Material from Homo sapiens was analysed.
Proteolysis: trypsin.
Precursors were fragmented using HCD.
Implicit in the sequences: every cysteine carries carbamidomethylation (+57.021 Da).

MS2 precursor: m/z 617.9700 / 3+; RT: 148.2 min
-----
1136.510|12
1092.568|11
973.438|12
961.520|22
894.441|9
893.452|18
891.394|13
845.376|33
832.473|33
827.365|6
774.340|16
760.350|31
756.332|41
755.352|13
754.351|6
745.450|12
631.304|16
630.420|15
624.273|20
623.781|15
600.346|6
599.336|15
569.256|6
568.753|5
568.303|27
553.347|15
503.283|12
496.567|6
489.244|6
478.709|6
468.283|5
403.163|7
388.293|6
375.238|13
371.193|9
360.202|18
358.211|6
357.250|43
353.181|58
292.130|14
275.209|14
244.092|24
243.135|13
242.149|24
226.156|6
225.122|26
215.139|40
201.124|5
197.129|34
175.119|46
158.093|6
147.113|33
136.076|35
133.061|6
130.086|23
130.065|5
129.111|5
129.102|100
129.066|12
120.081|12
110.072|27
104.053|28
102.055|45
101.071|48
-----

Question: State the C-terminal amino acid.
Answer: K (lysine).

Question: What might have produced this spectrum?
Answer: KNAESTEMESDLELKK (confidence 99%)

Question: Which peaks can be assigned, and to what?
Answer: 147.113 is y1, 275.209 is y2, 388.293 is y3, 630.420 is y5, 745.450 is y6, 832.473 is y7, 961.520 is y8, 1092.568 is y9, 631.304 is b6, 760.350 is b7, 891.394 is b8, 129.102 is y1-H2O, 130.086 is y1-NH3, 102.055 is imm(E), 104.053 is imm(M)

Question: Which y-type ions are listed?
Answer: y1, y2, y3, y5, y6, y7, y8 and y9.

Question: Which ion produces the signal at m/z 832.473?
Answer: At m/z 832.473: y7, corresponding to the last 7 residues (SDLELKK), charge 1+.

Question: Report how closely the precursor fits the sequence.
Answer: Referenced to the computed m/z of 617.9717, the error is -2.7 ppm.